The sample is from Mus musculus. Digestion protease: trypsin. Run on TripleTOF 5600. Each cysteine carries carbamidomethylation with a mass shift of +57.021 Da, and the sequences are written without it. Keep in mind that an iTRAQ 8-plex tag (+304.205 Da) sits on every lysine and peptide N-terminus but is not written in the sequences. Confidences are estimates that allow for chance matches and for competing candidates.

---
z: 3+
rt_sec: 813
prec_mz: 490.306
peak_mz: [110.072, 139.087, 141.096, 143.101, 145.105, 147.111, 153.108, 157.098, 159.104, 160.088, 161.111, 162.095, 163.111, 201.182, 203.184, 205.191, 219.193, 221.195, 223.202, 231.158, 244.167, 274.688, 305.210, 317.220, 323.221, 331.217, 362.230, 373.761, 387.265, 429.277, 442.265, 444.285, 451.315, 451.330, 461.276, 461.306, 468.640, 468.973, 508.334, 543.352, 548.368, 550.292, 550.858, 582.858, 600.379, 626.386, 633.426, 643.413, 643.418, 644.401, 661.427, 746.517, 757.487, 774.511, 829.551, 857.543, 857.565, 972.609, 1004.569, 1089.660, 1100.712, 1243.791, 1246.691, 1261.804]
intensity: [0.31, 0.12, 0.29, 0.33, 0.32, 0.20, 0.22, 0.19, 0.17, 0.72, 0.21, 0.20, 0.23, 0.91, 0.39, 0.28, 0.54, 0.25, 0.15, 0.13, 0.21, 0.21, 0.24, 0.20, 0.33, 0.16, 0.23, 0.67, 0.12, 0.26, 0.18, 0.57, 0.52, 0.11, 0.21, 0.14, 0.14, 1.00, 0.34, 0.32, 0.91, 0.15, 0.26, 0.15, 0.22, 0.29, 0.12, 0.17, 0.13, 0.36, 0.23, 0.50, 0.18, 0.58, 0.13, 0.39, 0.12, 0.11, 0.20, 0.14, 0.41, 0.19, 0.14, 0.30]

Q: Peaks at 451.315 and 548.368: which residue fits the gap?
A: The gap is 97.053, which matches proline (P), residue mass 97.053.

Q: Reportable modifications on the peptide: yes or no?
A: Yes, report oxidation on M5.

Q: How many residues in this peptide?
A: The peptide is 7 residues long.

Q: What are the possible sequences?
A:
* RVTIM(+15.99)PK, probability 99%

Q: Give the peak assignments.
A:
p-CH4SO+++	468.973
y2	548.368
b4	774.511
y1	451.315
a4	746.517
b5-CH4SO	857.543
b3-NH3	644.401
b2-NH3	543.352
intact tag	305.210
b3	661.427
y2++	274.688
b5++	461.276
b4-NH3	757.487
b3++	331.217
b1++	231.158
b3-H2O	643.418
a3	633.426